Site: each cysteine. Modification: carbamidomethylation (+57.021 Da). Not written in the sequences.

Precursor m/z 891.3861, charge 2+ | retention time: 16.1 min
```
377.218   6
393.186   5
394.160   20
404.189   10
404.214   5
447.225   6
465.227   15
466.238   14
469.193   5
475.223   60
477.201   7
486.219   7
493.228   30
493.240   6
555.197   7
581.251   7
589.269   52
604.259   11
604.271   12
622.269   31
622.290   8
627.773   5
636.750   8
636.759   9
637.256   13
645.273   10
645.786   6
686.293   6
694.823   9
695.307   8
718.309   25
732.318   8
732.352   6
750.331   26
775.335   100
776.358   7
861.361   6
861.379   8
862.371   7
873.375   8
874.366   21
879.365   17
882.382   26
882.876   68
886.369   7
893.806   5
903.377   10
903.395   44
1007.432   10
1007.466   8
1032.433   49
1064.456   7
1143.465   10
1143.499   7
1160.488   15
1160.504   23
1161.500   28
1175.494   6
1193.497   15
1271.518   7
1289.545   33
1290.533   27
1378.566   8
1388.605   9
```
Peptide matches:
1. ETYVEQEQGENANDR [almost certain]
Calculated monoisotopic mass: 1780.7500 Da; Intensity explained: 74%; Source protein: Exosome complex exonuclease RRP44 (DIS3, Q9Y2L1); Residues: 130-144
Fragment ions:
```
377.218   6 <?>
393.186   5 <?>
394.160   20 <b(3)+>
404.189   10 <y(3)+>
404.214   5 <?>
447.225   6 <?>
465.227   15 <?>
466.238   14 <?>
469.193   5 <?>
475.223   60 <y(4)+>
477.201   7 <?>
486.219   7 <int VEQE>
493.228   30 <b(4)+>
493.240   6 <?>
555.197   7 <?>
581.251   7 <?>
589.269   52 <y(5)+>
604.259   11 <b(5)-H2O+>
604.271   12 <?>
622.269   31 <b(5)+>
622.290   8 <?>
627.773   5 <?>
636.750   8 <?>
636.759   9 <y(11)-NH3++>
637.256   13 <y(11)-NH3++ iso1>
645.273   10 <y(11)++>
645.786   6 <?>
686.293   6 <y(12)-NH3++>
694.823   9 <?>
695.307   8 <?>
718.309   25 <y(6)+>
732.318   8 <b(6)-H2O+>
732.352   6 <?>
750.331   26 <b(6)+>
775.335   100 <y(7)+>
776.358   7 <?>
861.361   6 <b(7)-H2O+>
861.379   8 <?>
862.371   7 <?>
873.375   8 <?>
874.366   21 <?>
879.365   17 <b(7)+>
882.382   26 <precursor-H2O++>
882.876   68 <precursor-NH3++>
886.369   7 <y(8)-NH3+>
893.806   5 <?>
903.377   10 <?>
903.395   44 <y(8)+>
1007.432   10 <b(8)+>
1007.466   8 <?>
1032.433   49 <y(9)+>
1064.456   7 <b(9)+>
1143.465   10 <y(10)-NH3+>
1143.499   7 <?>
1160.488   15 <y(10)+>
1160.504   23 <?>
1161.500   28 <?>
1175.494   6 <b(10)-H2O+>
1193.497   15 <b(10)+>
1271.518   7 <y(11)-H2O+>
1289.545   33 <y(11)+>
1290.533   27 <b(11)-NH3+>
1378.566   8 <b(12)+>
1388.605   9 <y(12)+>
```

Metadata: Species sampled: Homo sapiens. Conditions of this sample: strain: HEK293T; material: cell lysate; extract: TiO2 phosphopeptide enrichment. Protease used: trypsin.